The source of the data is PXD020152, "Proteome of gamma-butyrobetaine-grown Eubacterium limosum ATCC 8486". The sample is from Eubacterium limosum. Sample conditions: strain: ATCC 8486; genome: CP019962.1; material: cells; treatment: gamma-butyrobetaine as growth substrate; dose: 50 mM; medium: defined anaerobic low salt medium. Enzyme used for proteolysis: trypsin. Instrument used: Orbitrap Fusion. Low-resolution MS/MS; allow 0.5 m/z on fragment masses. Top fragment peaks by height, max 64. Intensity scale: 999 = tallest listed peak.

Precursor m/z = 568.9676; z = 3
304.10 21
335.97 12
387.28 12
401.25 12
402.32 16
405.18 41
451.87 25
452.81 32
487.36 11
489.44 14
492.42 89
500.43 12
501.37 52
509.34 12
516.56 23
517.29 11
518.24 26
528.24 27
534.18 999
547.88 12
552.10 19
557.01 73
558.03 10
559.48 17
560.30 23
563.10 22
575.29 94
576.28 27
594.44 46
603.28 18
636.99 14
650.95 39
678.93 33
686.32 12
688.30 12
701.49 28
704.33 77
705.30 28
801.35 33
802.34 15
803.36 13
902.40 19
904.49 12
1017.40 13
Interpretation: MADKEIITVEGLTER
Reliability: secure, 99%
Modifications: none; Matched intensity: 31%; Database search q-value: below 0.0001; Measured neutral mass: 1703.881 Da
Peak annotations: {"y5": 575.29, "b9-H2O++": 492.42, "y6": 704.33, "b11++": 594.44, "y3": 405.18, "b12++": 650.95, "b7": 801.35, "y8++": 452.81, "b13++": 701.49, "y6 isotope": 705.30, "y5 isotope": 576.28, "y4": 518.24, "b8++": 451.87, "precursor-H2O+++": 563.10, "y2": 304.10, "b8": 902.40, "b7 isotope": 802.34, "y8": 904.49}